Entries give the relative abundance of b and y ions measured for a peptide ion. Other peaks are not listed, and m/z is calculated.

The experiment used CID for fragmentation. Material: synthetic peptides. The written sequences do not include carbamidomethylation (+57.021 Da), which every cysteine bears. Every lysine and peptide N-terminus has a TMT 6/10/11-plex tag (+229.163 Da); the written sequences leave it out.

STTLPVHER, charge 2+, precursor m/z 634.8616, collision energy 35
304.162   7 (y2)
317.202   21 (b1)
375.716   1 (y6(2+))
418.250   15 (b2)
441.220   10 (y3)
476.764   3 (y8(2+))
483.285   44 (b7(2+))
519.298   77 (b3)
540.289   4 (y4)
547.806   30 (b8(2+))
637.342   5 (y5)
729.434   14 (b5)
750.426   25 (y6)
828.503   100 (b6)
851.473   29 (y7)
952.521   36 (y8)
965.562   22 (b7)
1094.604   48 (b8)

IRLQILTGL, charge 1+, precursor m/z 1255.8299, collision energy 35
499.355   20 (b2)
516.339   1 (y5)
612.439   16 (b3)
740.498   14 (b4)
757.482   2 (y7)
853.582   14 (b5)
913.583   20 (y8)
966.666   16 (b6)
1067.714   15 (b7)
1124.735   100 (b8)

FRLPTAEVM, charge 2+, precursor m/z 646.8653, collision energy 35
249.127   2 (y2)
422.766   3 (b5(2+))
458.750   8 (y8(2+))
522.806   100 (b7(2+))
533.340   5 (b2)
572.340   49 (b8(2+))
844.524   1 (b5)
915.561   3 (b6)
916.492   3 (y8)
1044.604   15 (b7)
1143.672   3 (b8)

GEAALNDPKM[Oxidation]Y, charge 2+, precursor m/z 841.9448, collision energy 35
416.234   5 (b2)
487.271   4 (b3)
558.308   6 (b4)
671.393   7 (b5)
677.890   8 (b9(2+))
751.408   3 (b10(2+))
783.427   63 (y4)
785.435   7 (b6)
898.454   2 (y5)
900.462   100 (b7)
1012.497   4 (y6)
1125.581   3 (y7)
1196.618   2 (y8)
1267.655   2 (y9)

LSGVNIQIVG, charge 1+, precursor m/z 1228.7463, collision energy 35
343.254   2 (b1)
430.286   10 (b2)
487.308   19 (b3)
586.376   33 (b4)
700.419   75 (b5)
813.503   67 (b6)
941.562   100 (b7)
1054.646   62 (b8)
1153.714   35 (b9)

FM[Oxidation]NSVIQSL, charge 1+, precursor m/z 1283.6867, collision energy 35
377.239   2 (b1)
460.277   4 (y4)
524.274   5 (b2)
638.317   7 (b3)
725.349   21 (b4)
760.420   47 (y7)
824.417   65 (b5)
907.455   4 (y8)
937.501   90 (b6)
1065.560   100 (b7)
1152.592   93 (b8)

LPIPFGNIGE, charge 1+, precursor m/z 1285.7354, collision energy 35
440.307   7 (b2)
489.230   1 (y5)
553.391   59 (b3)
636.299   1 (y6)
650.444   1 (b4)
733.352   100 (y7)
797.512   19 (b5)
846.436   3 (y8)
854.534   9 (b6)
943.488   94 (y9)
968.577   41 (b7)
1081.661   58 (b8)
1138.682   22 (b9)